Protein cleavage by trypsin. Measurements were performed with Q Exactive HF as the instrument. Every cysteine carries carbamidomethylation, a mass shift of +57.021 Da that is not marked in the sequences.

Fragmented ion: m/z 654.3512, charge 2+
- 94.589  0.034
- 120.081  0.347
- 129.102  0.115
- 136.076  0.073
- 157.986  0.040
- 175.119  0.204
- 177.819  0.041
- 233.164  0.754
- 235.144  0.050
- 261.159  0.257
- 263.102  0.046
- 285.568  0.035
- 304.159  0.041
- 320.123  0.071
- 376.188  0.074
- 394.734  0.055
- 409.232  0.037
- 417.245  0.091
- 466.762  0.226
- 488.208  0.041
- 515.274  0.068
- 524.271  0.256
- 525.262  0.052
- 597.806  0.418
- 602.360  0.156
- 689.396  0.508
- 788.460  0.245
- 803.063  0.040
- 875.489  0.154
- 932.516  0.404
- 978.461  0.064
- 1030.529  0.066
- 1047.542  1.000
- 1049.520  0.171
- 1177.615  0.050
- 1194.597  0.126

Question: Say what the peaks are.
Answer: 120.081 imm(F), 175.119 y_1, 233.164 a_2, 261.159 b_2, 263.102 int FD, 304.159 y_2, 320.123 int FDG, 376.188 b_3, 394.734 y_7++, 417.245 y_3, 466.762 y_9++, 515.274 y_10-H2O++, 524.271 y_10++, 597.806 y_11++, 602.360 y_5, 689.396 y_6, 788.460 y_7, 875.489 y_8, 932.516 y_9, 1030.529 y_10-NH3, 1047.542 y_10, 1194.597 y_11

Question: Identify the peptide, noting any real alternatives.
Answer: IFDGSVSGKLER, 0.99

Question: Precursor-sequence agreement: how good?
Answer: Expected m/z 654.3513; deviation -0.2 ppm.